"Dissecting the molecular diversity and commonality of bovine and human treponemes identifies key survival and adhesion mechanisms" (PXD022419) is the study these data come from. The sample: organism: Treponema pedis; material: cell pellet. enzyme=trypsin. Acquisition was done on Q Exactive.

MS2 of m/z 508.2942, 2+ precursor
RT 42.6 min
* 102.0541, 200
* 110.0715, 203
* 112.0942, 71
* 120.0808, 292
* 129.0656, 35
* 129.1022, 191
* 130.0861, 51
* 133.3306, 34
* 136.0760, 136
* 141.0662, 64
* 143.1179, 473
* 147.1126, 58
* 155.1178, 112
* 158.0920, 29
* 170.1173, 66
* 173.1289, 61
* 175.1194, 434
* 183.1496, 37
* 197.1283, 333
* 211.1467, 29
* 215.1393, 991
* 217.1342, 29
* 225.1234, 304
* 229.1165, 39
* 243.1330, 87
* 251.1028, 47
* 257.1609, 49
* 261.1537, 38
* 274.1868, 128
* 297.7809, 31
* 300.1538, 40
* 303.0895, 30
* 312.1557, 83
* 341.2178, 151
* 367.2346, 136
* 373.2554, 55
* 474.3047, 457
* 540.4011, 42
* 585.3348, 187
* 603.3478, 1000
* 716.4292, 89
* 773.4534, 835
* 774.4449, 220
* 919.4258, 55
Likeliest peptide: ELGIETVVR (0.99)
PTMs: none
Chemical formula: C44H78N12O15
Calculated mass: 1014.5710 Da
Bond coverage: 7 of 8
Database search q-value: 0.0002
Order taken from the database: E1-L2
Interpreted peaks: 175.1194 (y_1), 274.1868 (y_2), 373.2554 (y_3), 474.3047 (y_4), 603.3478 (y_5), 716.4292 (y_6), 773.4534 (y_7), 243.1330 (b_2), 300.1538 (b_3), 158.0920 (y_1-NH3), 257.1609 (y_2-NH3), 585.3348 (y_5-H2O), 225.1234 (b_2-H2O), 102.0541 (a_1), 215.1393 (a_2)